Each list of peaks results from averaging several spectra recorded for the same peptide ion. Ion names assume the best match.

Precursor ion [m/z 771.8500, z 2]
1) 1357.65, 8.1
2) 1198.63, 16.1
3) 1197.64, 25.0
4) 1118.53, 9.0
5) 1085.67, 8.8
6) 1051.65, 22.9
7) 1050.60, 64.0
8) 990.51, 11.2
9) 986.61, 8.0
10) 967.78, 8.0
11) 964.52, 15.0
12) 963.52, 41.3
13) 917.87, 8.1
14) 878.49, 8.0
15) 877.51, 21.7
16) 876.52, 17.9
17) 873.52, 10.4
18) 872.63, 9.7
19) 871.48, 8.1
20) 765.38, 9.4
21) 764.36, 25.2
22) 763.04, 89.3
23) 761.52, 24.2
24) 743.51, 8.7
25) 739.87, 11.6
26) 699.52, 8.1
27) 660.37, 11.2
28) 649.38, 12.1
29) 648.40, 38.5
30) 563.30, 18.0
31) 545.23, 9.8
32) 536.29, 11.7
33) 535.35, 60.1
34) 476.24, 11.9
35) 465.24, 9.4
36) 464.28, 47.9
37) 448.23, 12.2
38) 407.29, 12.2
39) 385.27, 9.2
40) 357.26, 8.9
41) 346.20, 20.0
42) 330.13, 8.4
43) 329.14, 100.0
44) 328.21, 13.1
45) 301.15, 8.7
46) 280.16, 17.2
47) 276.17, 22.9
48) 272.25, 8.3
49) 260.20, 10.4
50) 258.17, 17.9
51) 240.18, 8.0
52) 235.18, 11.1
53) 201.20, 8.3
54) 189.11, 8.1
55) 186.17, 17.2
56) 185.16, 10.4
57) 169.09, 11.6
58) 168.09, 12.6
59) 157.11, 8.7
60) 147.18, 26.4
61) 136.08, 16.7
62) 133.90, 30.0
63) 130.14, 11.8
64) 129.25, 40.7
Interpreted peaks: y(1) +K at 147.18, y(2) +E at 276.17, y(3) +M at 407.29, y(4) +G at 464.28, y(5) +A at 535.35, y(6) +L at 648.40, y(7) +I at 761.52, y(8) +D at 876.52, y(9) +S at 963.52, y(10) +S at 1050.60, y(11) +F at 1197.64, y(12) +C(+57.02) at 1357.65, b(2) +QG at 186.17, b(3) +C(+57.02) at 346.20, y(1)-H2O at 129.25, y(2)-H2O at 258.17, y(7)-H2O at 743.51, b(2)-H2O at 168.09, b(3)-H2O at 328.21, b(3)-NH3 at 329.14, b(4)-NH3 at 476.24, b(5)-NH3 at 563.30, b(7)-H2O at 764.36, b(8)-H2O at 877.51, b(9)-H2O at 990.51, b(11)-H2O at 1118.53, p-H2O++ at 763.04, y(5) iso1 at 536.29, b(7)-H2O iso1 at 765.38, y(9) iso1 at 964.52, y(10) iso1 at 1051.65, y(11) iso1 at 1198.63
Match: QGC(+57.02)FSSDILAGMEK (very strong)
Modifications: carbamidomethylation on C3 | Formula: C64H103N17O23S2 | Calculated mass: 1541.6854 Da | Matched intensity: 72% | Cleavages seen: 12 of 13

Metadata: Origin (species): Zea mays. For these spectra the fragmentation method was HCD. Fragments were measured at unit resolution, so match them within 0.5 m/z.